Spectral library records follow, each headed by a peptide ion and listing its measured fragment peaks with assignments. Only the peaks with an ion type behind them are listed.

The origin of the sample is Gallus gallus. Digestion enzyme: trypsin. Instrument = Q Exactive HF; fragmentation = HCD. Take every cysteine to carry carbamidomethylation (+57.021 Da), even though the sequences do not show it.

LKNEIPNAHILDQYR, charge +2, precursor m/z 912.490
136.076 ... 2 (imm. Y) | 175.119 ... 4 (y1+) | 216.098 ... 2 (int NE-CO)
226.083 ... 2 (int NE-H2O) | 242.186 ... 7 (b2+) | 244.093 ... 14 (int NE)
356.229 ... 5 (b3+) | 357.177 ... 12 (int NEI) | 372.188 ... 1 (int KNE)
420.200 ... 2 (int PNAH) | 457.278 ... 3 (a4+) | 466.241 ... 15 (y3+)
468.246 ... 6 (b4-NH3+) | 485.272 ... 15 (b4+) | 533.283 ... 2 (int PNAHI)
570.361 ... 7 (a5+) | 580.346 ... 2 (b5-H2O+) | 581.263 ... 2 (y4+)
598.356 ... 9 (b5+) | 613.818 ... 2 (y10++) | 694.352 ... 6 (y5+)
807.436 ... 4 (y6+) | 944.495 ... 8 (y7+) | 1015.531 ... 4 (y8+)
1017.546 ... 2 (b9+) | 1129.576 ... 4 (y9+) | 1208.622 ... 1 (y10-H2O+)
1209.605 ... 6 (y10-NH3+) | 1226.627 ... 100 (y10+) | 1339.710 ... 7 (y11+)
1358.746 ... 2 (b12+) | 1468.756 ... 4 (y12+) | 1582.797 ... 5 (y13+)
Posterior probability: 99%